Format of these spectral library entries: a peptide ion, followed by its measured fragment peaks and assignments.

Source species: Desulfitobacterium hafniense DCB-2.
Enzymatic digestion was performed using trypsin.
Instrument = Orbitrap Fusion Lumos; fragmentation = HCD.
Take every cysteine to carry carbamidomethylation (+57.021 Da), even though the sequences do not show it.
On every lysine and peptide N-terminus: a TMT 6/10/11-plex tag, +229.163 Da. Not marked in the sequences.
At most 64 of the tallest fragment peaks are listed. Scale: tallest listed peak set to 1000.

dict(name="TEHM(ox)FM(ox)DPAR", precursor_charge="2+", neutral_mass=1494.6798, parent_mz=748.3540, MZ=np.array([110.07, 116.07, 141.10, 158.09, 169.10, 173.15, 175.12, 178.25, 178.26, 186.13, 221.11, 229.13, 230.14, 230.17, 256.14, 272.14, 287.19, 300.17, 303.23, 315.19, 325.20, 326.18, 331.22, 341.20, 342.20, 343.21, 398.23, 432.27, 441.21, 460.26, 513.25, 545.25, 569.33, 597.32, 662.34, 675.35, 680.36, 684.35, 688.35, 708.84, 716.35, 716.40, 740.84, 771.38, 773.42, 799.44, 827.43, 863.43, 908.44, 910.47, 927.49, 971.48, 972.44, 1007.48, 1025.50, 1037.49, 1074.47, 1089.49, 1138.53, 1209.57, 1210.57, 1212.58, 1274.57, 1277.58]), intensity=np.array([20, 20, 27, 26, 38, 16, 265, 41, 35, 25, 21, 25, 57, 91, 19, 20, 19, 41, 42, 33, 56, 106, 51, 70, 17, 1000, 53, 64, 18, 167, 35, 29, 205, 120, 18, 20, 81, 372, 27, 30, 158, 18, 18, 30, 69, 111, 57, 46, 41, 50, 22, 28, 17, 20, 462, 31, 32, 132, 30, 76, 91, 55, 20, 16]), label=["Imm-H", "", "PA-CO internal", "y1-NH3", "PA internal", "", "y1", "", "", "", "", "y2-NH3", "", "cleaved tag", "", "", "", "", "a1", "", "y3-H2O", "y3-NH3", "b1", "", "", "y3", "", "a2", "y4-NH3", "b2", "", "", "a3", "b3", "", "", "b4-CH4SO", "", "y6-CH4SO", "", "parent-CH4SO^2", "", "", "", "", "", "b5-CH4SO", "", "", "", "", "", "y8-CH4SO", "", "", "", "", "b7-CH4SO", "", "", "", "", "", ""])
Estimated confidence: very high, 99%

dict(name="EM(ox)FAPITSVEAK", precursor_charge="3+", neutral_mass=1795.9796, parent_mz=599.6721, MZ=np.array([120.08, 155.08, 159.11, 161.09, 171.08, 178.25, 183.15, 187.11, 189.09, 201.12, 211.15, 215.14, 229.12, 230.17, 253.63, 270.15, 281.17, 294.18, 312.19, 313.17, 327.16, 331.22, 359.22, 362.68, 363.21, 376.28, 411.21, 442.25, 447.32, 506.25, 509.32, 535.31, 558.35, 561.33, 573.84, 575.36, 576.36, 589.32, 625.33, 632.37, 653.32, 660.36, 675.43, 696.36, 723.36, 724.36, 757.41, 762.46, 821.41, 842.50, 845.50, 863.51, 870.50, 906.50, 934.50, 953.54, 1017.53, 1035.55, 1040.57, 1041.57, 1074.65, 1104.57, 1105.57, 1123.58]), intensity=np.array([175, 39, 121, 23, 59, 30, 318, 31, 24, 36, 90, 27, 31, 236, 52, 35, 25, 155, 85, 88, 51, 26, 116, 229, 46, 438, 69, 72, 624, 324, 33, 21, 103, 56, 22, 21, 771, 145, 140, 77, 575, 327, 149, 152, 20, 1000, 34, 166, 36, 42, 19, 135, 60, 51, 119, 21, 26, 22, 49, 52, 20, 82, 98, 23]), label=["Imm-F", "", "SV-CO internal", "TS-CO internal", "TS-H2O internal", "", "PI-CO internal", "SV internal", "TS internal", "VE-CO internal", "PI internal", "IT internal", "VE internal", "cleaved tag", "", "", "", "PIT-H2O internal", "PIT internal", "", "", "a1", "b1", "", "", "y1", "", "b2-CH4SO", "y2", "b2", "", "", "y3-H2O", "", "", "", "y3", "b3-CH4SO", "a3", "", "b3", "b4-CH4SO", "y4", "a4", "", "b4", "b5-CH4SO", "y5", "b5", "", "y6-H2O", "y6", "b6-CH4SO", "a6", "b6", "", "b7-H2O", "b7", "", "", "", "b8-H2O", "b8-H2O M+1", ""])
Estimated confidence: very high, 99%